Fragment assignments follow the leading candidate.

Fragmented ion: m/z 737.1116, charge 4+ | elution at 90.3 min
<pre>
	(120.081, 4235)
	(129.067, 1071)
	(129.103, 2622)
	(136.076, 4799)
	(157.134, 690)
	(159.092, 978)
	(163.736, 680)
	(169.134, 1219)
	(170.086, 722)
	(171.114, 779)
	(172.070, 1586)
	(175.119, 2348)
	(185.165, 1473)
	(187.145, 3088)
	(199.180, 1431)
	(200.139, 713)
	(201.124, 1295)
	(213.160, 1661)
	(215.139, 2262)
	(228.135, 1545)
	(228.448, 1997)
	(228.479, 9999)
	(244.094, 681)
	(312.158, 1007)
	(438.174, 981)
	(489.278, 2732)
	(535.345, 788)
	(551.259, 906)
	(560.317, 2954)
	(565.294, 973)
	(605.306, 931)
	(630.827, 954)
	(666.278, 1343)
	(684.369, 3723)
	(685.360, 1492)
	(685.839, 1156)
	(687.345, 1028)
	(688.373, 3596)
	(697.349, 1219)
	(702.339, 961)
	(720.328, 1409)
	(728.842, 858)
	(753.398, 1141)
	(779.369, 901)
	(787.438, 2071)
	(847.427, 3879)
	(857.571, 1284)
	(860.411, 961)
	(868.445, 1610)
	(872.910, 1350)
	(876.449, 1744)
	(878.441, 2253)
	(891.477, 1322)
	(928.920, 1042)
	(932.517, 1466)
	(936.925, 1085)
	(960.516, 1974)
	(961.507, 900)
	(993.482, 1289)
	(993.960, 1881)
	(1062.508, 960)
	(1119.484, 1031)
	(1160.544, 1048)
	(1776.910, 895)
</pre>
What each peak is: y1 +R (175.119) | y9 (1119.484) | y12 2+ +SHL (728.842) | y15 2+ +ETW (936.925) | y16 2+ +L (993.482) | b6 (684.369) | b7 +Y (847.427) | b8 +I (960.516) | y12-NH3 2+ (720.328) | a8 (932.517) | imm Y (136.076) | imm W (159.092)
Peptide call: RGVELEYILETWSHLDEDQQELSR (90%)
Mods: none | Monoisotopic mass: 2944.4203 Da | Precursor error: -1.0 ppm | Intensity explained: 23% | From protein: Nesprin-1 (SYNE1, Q8NF91) | Protein's organism: Homo sapiens | Precursor neutral mass: 2944.417 Da

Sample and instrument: The sample is from Homo sapiens. The enzyme used for digestion was trypsin. Fragmentation: HCD; instrument: Orbitrap Exploris 480.